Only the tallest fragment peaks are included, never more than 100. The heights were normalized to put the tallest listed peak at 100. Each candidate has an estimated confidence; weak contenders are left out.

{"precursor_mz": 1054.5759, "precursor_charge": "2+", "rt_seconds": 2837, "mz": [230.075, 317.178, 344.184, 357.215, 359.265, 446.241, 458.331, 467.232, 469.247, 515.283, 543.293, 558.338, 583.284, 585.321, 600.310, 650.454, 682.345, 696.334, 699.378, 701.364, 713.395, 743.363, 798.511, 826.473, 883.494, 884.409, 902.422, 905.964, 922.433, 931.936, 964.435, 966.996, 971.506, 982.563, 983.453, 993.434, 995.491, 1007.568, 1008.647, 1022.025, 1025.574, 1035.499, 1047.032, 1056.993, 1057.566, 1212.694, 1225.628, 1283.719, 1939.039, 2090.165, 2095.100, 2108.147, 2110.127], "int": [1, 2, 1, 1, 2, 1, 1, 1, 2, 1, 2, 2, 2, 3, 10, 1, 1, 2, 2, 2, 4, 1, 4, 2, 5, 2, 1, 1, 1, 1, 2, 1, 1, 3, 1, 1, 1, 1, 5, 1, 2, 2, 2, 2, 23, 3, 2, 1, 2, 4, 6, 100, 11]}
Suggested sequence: GISVEVNQGEIVGLLGPNGAGK 90%
Chemical formula: C91H154N26O31
Theoretical neutral mass: 2107.1273 Da
Share of listed intensity explained: 57%
Backbone bonds with an ion: 10 of 21
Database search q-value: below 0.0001
Measured neutral mass: 2107.137 Da
Residues whose order the peaks leave open: G1-V4, E5-V6, Q8-I11, N18-K22
Explained peaks:
  357.215 b4
  446.241 y5
  543.293 y6
  583.284 y7-NH3
  585.321 b6
  600.310 y7
  682.345 b7-NH3
  699.378 b7
  713.395 y8
  826.473 y9
  883.494 y10
  982.563 y11
  995.491 b10-H2O
  1225.628 b12
  2108.147 precursor

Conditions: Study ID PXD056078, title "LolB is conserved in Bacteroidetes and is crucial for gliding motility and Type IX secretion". Material from Flavobacterium johnsoniae was analysed. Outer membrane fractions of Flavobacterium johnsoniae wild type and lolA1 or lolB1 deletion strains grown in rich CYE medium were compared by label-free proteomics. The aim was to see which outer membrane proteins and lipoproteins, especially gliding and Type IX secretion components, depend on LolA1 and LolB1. The proteins were cleaved with trypsin. Mass spectrometer used: timsTOF Pro.